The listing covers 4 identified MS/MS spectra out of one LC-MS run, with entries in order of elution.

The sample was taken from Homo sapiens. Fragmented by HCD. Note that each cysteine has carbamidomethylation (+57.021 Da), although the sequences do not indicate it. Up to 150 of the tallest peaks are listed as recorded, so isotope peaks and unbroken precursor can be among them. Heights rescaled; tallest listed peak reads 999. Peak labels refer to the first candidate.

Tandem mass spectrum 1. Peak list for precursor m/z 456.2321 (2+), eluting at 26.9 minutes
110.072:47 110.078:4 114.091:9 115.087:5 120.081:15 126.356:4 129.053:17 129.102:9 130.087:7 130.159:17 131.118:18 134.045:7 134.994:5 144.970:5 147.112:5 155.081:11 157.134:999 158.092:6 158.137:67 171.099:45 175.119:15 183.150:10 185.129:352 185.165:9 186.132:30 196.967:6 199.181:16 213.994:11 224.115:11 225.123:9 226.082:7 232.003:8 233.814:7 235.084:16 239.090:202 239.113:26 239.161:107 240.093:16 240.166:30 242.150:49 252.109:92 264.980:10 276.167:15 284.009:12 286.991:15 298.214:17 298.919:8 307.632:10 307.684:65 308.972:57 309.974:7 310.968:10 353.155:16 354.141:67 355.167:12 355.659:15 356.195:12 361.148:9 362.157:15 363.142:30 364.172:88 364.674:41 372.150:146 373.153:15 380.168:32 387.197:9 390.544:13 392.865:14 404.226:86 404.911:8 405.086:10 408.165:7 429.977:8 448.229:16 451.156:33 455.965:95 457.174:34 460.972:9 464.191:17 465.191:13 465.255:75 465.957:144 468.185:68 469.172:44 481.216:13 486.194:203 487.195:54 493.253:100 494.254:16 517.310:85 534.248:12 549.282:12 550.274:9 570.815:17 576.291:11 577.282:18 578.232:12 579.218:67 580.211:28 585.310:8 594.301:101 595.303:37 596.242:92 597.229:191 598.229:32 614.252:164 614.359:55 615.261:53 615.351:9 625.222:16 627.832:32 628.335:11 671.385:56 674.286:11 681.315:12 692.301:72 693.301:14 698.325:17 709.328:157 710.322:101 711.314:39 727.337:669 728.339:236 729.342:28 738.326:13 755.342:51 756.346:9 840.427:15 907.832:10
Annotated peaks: 134.05 y1 +D; 372.15 y3 +HT; 486.19 y4 +N; 614.25 y5 +Q; 307.63 y5++; 727.34 y6 +L; 364.17 y6++; 840.43 y7 +I; 185.13 b2 +AI; 298.21 b3 +L; 354.14 y3-H2O; 468.19 y4-H2O; 469.17 y4-NH3; 596.24 y5-H2O; 597.23 y5-NH3; 709.33 y6-H2O; 355.17 y6-H2O++; 355.66 y6-NH3++; 157.13 a2; 224.12 internal NH-CO; 239.11 internal HT; 242.15 internal LQ; 252.11 internal NH; 353.16 internal NHT; 356.20 internal LQN; 380.17 internal QNH; 481.22 internal QNHT; 493.25 internal LQNH; 110.07 imm(H); 158.14 a2 isotope; 186.13 b2 isotope; 364.67 y6++ isotope; 373.15 y3 isotope; 487.20 y4 isotope; 494.25 internal LQNH isotope; 598.23 y5-NH3 isotope; 615.26 y5 isotope; 728.34 y6 isotope; 729.34 y6 2nd isotope
Peptide: AILQNHTD
Assignment confidence: very high, 99%
Other candidates: none in contention
Modifications: none
Elemental formula: C38H62N12O14
Mass error: -1.3 ppm
Cleavages seen: 6 of 7
Stretches of unproven order: H6-T7

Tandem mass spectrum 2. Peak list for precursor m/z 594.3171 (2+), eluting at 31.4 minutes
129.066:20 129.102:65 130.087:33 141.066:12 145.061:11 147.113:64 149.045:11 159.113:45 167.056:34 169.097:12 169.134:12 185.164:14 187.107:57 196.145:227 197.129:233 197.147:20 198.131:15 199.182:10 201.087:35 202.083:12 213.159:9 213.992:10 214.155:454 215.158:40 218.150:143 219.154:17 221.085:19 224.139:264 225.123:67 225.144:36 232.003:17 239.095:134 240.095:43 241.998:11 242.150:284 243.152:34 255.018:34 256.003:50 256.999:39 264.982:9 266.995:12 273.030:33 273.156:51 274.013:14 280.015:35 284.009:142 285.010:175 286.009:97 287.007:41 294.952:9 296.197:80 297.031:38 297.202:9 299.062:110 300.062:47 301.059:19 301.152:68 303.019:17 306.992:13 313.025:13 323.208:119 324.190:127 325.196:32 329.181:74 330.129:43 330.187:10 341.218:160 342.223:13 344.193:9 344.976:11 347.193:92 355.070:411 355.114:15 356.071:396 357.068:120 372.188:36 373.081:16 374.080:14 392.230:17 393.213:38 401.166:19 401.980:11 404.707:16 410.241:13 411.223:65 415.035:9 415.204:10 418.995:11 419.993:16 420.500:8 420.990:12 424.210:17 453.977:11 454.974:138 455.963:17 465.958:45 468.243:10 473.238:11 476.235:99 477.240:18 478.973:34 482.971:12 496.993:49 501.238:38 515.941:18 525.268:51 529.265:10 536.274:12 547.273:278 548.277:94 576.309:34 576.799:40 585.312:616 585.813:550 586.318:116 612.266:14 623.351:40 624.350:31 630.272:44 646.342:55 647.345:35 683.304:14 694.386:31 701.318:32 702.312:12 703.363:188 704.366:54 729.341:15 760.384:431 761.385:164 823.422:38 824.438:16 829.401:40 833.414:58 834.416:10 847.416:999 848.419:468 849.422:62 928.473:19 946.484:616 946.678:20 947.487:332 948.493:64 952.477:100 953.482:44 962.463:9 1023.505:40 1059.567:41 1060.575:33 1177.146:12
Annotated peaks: 147.11 y1 +K; 218.15 y2 +A; 347.19 y3 +E; 476.24 y4 +E; 547.27 y5 +A; 646.34 y6 +V; 703.36 y7 +G; 760.38 y8 +G; 847.42 y9 +S; 424.21 y9++; 946.48 y10 +V; 1059.57 y11 +L; 242.15 b2 +QL; 341.22 b3 +V; 129.10 y1-H2O; 130.09 y1-NH3; 329.18 y3-H2O; 529.27 y5-H2O; 829.40 y9-H2O; 415.20 y9-H2O++; 928.47 y10-H2O; 224.14 b2-H2O; 225.12 b2-NH3; 323.21 b3-H2O; 324.19 b3-NH3; 410.24 b4-H2O; 411.22 b4-NH3; 468.24 b5-NH3; 525.27 b6-NH3; 623.35 b7-H2O; 694.39 b8-H2O; 952.48 b10-H2O; 1023.51 b11-H2O; 214.16 a2; 585.31 p-H2O++; 145.06 internal SG; 159.11 internal VS-CO; 169.10 internal VS-H2O; 185.16 internal LV-CO; 187.11 internal VS; 201.09 internal AE; 202.08 internal SGG; 213.16 internal LV; 301.15 internal VSGG; 330.13 internal AEE; 401.17 internal AEEA; 215.16 a2 isotope; 219.15 y2 isotope; 225.14 b2-H2O isotope; 243.15 b2 isotope; 325.20 b3-NH3 isotope; 330.19 y3-H2O isotope; 342.22 b3 isotope; 477.24 y4 isotope; 548.28 y5 isotope; 585.81 p-H2O++ isotope; 586.32 p-H2O++ 2nd isotope; 624.35 b7-H2O isotope; 647.35 y6 isotope; 704.37 y7 isotope; 761.39 y8 isotope; 848.42 y9 isotope; 849.42 y9 2nd isotope; 947.49 y10 isotope; 948.49 y10 2nd isotope; 953.48 b10-H2O isotope; 1060.58 y11 isotope
Peptide: QLVSGGVAEEAK
Assignment confidence: very high, 99%
Other candidates: none in contention
Modifications: none
Elemental formula: C50H86N14O19
Mass error: +0.2 ppm
Cleavages seen: 11 of 11
Stretches of unproven order: none

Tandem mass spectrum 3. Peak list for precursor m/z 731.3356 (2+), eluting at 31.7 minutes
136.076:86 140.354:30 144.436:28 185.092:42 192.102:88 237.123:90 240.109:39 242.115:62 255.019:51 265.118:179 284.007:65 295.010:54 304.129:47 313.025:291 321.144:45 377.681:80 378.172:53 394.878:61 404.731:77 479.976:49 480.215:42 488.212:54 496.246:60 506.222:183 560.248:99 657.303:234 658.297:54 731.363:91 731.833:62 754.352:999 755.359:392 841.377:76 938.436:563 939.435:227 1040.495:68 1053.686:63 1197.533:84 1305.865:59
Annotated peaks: 560.25 y5; 657.30 y6 +P; 754.35 y7 +P; 377.68 y7++; 841.38 y8 +S; 938.44 y9 +P; 1197.53 y12 +GTT; 265.12 b2 +YT; 304.13 b3-H2O; 506.22 b5-H2O; 237.12 a2; 185.09 internal PS; 242.12 internal PGS; 136.08 imm(Y); 755.36 y7 isotope; 939.44 y9 isotope
Peptide: YTGTTPSPPPGSHY
Assignment confidence: high, 90%
Other candidates: none in contention
Modifications: none
Elemental formula: C66H92N16O22
Mass error: -0.4 ppm
Cleavages seen: 6 of 13
Stretches of unproven order: Y1-T2, G3-T5, P10-Y14

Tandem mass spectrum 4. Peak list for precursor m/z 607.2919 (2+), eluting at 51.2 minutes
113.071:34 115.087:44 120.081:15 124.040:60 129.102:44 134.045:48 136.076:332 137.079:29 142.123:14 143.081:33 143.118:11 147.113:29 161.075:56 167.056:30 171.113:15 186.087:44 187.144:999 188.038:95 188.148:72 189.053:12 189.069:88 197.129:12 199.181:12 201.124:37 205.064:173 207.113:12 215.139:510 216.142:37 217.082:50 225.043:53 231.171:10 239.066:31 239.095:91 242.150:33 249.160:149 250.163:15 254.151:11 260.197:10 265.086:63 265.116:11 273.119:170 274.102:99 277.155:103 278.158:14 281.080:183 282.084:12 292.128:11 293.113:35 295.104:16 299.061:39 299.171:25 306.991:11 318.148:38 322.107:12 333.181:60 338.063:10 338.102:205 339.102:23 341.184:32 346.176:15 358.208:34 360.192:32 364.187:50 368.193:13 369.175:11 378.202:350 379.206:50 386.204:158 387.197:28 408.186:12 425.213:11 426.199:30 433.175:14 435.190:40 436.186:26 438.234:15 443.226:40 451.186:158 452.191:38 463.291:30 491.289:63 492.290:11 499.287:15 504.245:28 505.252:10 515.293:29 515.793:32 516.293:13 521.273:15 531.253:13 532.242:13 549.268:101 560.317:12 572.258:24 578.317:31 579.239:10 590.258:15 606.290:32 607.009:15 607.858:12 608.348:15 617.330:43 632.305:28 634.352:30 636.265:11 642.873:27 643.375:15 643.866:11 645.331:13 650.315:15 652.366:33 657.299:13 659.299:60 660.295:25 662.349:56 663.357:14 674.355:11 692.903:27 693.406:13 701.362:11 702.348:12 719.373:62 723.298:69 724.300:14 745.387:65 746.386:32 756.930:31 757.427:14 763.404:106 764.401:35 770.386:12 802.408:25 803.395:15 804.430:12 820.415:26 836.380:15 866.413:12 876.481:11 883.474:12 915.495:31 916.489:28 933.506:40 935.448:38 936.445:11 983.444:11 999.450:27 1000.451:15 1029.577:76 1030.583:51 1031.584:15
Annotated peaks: 134.05 y1 +D; 281.08 y2 +M(+15.99); 338.10 y3 +G; 451.19 y4 +I; 579.24 y5 +Q; 636.27 y6 +G; 723.30 y7 +S; 836.38 y8 +I; 999.45 y9 +Y; 215.14 b2 +TI; 378.20 b3 +Y; 491.29 b4 +I; 578.32 b5 +S; 763.40 b7 +GQ; 876.48 b8 +I; 933.51 b9 +G; 217.08 y2-CH4SO; 274.10 y3-CH4SO; 433.18 y4-H2O; 659.30 y7-CH4SO; 935.45 y9-CH4SO; 197.13 b2-H2O; 360.19 b3-H2O; 617.33 b6-H2O; 745.39 b7-H2O; 915.50 b9-H2O; 187.14 a2; 463.29 a4; 143.12 internal IG-CO; 171.11 internal IG; 186.09 internal GQ; 201.12 internal IS; 205.06 internal GM(+15.99); 242.15 internal QI; 249.16 internal IY-CO; 273.12 internal SGQ; 277.16 internal IY; 299.17 internal GQI; 318.15 internal IGM(+15.99); 346.18 internal YIS-H2O; 364.19 internal YIS; 386.20 internal ISGQ; 136.08 imm(Y); 137.08 imm(Y) isotope; 188.15 a2 isotope; 216.14 b2 isotope; 250.16 internal IY-CO isotope; 278.16 internal IY isotope; 282.08 y2 isotope; 339.10 y3 isotope; 379.21 b3 isotope; 452.19 y4 isotope; 492.29 b4 isotope; 724.30 y7 isotope; 746.39 b7-H2O isotope; 764.40 b7 isotope; 936.45 y9-CH4SO isotope; 1000.45 y9 isotope
Peptide: TIYISGQIGM(+15.99)D
Assignment confidence: very high, 99%
Other candidates: none in contention
Modifications: oxidation on M10
Elemental formula: C52H84N12O19S
Mass error: -0.3 ppm
Cleavages seen: 9 of 10
Stretches of unproven order: T1-I2